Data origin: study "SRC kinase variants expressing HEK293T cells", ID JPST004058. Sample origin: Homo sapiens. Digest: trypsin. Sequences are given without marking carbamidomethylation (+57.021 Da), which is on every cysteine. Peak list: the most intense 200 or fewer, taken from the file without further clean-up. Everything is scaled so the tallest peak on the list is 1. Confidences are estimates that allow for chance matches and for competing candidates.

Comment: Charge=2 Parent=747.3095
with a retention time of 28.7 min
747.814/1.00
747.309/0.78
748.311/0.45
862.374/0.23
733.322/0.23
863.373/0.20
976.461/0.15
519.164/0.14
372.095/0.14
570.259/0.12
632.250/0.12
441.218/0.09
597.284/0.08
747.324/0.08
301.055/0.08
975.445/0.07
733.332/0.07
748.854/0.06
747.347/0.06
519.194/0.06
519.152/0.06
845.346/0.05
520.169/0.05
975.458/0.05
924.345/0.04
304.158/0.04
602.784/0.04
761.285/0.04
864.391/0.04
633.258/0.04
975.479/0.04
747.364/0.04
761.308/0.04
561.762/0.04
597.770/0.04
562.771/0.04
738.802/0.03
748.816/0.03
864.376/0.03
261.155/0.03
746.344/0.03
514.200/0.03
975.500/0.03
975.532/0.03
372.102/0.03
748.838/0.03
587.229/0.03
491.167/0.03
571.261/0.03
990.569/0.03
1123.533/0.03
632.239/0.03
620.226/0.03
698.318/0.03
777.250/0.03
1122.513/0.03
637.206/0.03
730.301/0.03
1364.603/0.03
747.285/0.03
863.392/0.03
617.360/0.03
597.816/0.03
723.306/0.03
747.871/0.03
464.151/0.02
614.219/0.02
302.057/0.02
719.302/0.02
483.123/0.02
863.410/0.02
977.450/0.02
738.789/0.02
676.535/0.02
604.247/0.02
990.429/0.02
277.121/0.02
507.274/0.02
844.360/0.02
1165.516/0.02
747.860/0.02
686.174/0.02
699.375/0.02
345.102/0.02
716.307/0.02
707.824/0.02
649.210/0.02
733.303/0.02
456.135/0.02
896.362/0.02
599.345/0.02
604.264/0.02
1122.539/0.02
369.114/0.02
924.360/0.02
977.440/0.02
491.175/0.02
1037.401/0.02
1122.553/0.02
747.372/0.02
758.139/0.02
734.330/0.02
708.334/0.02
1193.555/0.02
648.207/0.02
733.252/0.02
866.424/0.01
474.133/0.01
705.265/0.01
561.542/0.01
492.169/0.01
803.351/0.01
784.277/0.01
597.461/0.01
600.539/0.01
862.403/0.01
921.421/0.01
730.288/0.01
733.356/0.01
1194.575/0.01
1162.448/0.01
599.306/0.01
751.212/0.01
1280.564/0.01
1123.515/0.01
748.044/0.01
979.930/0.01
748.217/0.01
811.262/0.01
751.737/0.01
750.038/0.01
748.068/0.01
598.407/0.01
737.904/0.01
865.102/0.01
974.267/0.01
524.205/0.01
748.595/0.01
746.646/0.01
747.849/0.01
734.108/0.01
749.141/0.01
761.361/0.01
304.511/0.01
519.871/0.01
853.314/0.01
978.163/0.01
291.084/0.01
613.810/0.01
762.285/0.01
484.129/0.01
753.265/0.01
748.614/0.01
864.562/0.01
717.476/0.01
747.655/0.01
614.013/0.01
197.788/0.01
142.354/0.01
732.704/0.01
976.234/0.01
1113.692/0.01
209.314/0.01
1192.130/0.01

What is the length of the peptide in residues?
Number of residues: 11.

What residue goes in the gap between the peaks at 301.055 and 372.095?
Observed 71.040, residue mass 71.037, matched to alanine (A).

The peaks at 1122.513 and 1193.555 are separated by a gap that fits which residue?
Difference 71.042, in line with alanine (A) (residue mass 71.037).

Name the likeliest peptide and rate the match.
GY(ph)AFIEYEHER [99%]

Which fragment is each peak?
- 304.158: y2
- 441.218: y3
- 570.259: y4
- 733.322: y5
- 862.374: y6
- 975.458: y7
- 1122.513: y8
- 561.762: y8²⁺
- 1193.555: y9
- 597.284: y9²⁺
- 301.055: b2
- 372.095: b3
- 519.164: b4
- 632.250: b5
- 761.285: b6
- 924.360: b7
- 716.307: y5-NH3
- 844.360: y6-H2O
- 845.346: y6-NH3
- 491.167: a4
- 604.247: a5
- 896.362: a7
- 698.318: parent-H3PO4²⁺
- 738.789: parent-NH3²⁺
- 747.309: parent²⁺
- 302.057: b2 isotope
- 492.169: a4 isotope
- 520.169: b4 isotope
- 571.261: y4 isotope
- 633.258: b5 isotope
- 762.285: b6 isotope
- 863.373: y6 isotope
- 864.376: y6 2nd isotope
- 1123.515: y8 isotope